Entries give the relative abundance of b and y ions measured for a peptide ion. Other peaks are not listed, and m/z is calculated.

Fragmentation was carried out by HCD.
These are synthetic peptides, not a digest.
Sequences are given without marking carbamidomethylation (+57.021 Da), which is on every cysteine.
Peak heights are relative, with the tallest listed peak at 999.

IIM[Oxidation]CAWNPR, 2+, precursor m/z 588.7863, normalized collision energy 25
175.119 30 y_1
227.175 310 b_2
272.172 340 y_2
374.211 260 b_3
386.215 250 y_3
475.702 999 y_7^2+
532.244 380 y_8^2+
534.241 30 b_4
572.294 340 y_4
605.279 80 b_5
643.331 230 y_5
791.358 50 b_6
803.362 609 y_6
905.401 60 b_7
950.397 769 y_7
1063.481 50 y_8

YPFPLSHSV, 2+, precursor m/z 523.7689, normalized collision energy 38
118.086 50 y_1
205.118 110 y_2
261.123 380 b_2
320.177 240 y_6^2+
342.177 410 y_3
393.711 30 y_7^2+
408.192 50 b_3
429.209 350 y_4
442.237 10 y_8^2+
542.293 140 y_5
639.346 999 y_6
705.361 20 b_6
786.414 230 y_7
883.467 30 y_8

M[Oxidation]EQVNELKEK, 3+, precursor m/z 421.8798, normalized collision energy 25
147.113 244 y_1
259.171 511 y_4^2+
276.155 266 y_2
277.085 244 b_2
323.692 89 y_5^2+
380.714 710 y_6^2+
404.250 444 y_3
405.144 355 b_3
430.248 999 y_7^2+
494.277 733 y_8^2+
504.212 222 b_4
517.334 511 y_4
558.798 444 y_9^2+
618.255 89 b_5
646.377 311 y_5
747.298 133 b_6
760.420 311 y_6
859.488 89 y_7

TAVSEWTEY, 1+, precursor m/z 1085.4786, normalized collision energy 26
173.092 140 b_2
182.081 20 y_1
272.160 280 b_3
311.124 200 y_2
359.193 170 b_4
412.171 240 y_3
488.235 719 b_5
598.251 699 y_4
674.314 999 b_6
727.293 120 y_5
775.362 679 b_7
814.325 130 y_6
904.405 490 b_8
913.394 100 y_7

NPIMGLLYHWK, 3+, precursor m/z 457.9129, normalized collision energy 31
147.113 110 y_1
212.103 80 b_2
235.629 150 y_3^2+
317.161 210 y_4^2+
325.187 170 b_3
333.192 490 y_2
373.703 320 y_5^2+
430.245 180 y_6^2+
456.228 10 b_4
458.756 899 y_7^2+
470.251 529 y_3
513.249 80 b_5
524.276 430 y_8^2+
580.818 90 y_9^2+
626.333 60 b_6
629.344 50 y_10^2+
633.314 999 y_4
746.398 609 y_5
859.482 100 y_6
916.504 500 y_7
1047.544 210 y_8